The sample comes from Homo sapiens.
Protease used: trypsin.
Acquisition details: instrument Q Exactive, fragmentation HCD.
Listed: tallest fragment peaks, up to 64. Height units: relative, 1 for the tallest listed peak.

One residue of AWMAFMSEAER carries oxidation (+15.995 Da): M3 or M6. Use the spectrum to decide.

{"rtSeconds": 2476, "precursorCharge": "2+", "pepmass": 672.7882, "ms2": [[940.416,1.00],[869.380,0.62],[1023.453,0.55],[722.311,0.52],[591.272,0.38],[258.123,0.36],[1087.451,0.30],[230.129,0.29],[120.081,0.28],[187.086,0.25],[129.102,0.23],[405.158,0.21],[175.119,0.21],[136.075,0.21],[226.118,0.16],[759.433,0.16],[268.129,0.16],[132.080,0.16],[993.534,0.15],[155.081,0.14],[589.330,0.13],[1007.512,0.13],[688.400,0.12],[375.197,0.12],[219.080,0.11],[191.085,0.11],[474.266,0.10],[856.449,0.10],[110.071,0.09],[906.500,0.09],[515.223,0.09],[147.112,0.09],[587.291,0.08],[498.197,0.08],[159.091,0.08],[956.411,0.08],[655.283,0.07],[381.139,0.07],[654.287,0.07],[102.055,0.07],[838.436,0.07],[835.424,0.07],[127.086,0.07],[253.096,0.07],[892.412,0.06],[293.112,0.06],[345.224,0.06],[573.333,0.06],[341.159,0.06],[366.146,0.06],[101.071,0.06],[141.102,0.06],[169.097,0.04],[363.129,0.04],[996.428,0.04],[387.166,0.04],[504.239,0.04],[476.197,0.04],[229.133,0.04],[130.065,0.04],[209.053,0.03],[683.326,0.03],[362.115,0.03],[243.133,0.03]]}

It is M3, and not M6, that fits y6 at 722.311, y7 at 869.380 and y8 at 940.416. The modification is assigned to M3: AWM(ox)AFMSEAER.

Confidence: confident, 99%
Explained peaks: 940.416 = y8, 869.380 = y7, 1023.453 = y9-64, 722.311 = y6, 591.272 = y5, 258.123 = b2, 1087.451 = y9, 230.129 = a2, 120.081 = Imm-F, 405.158 = b3, 175.119 = y1, 375.197 = y3, 219.080 = int(M(ox)A), 191.085 = int(M(ox)A-28), 159.091 = Imm-W, 102.055 = Imm-E, 341.159 = b3-64, 366.146 = int(M(ox)AF), 504.239 = y4, 476.197 = b4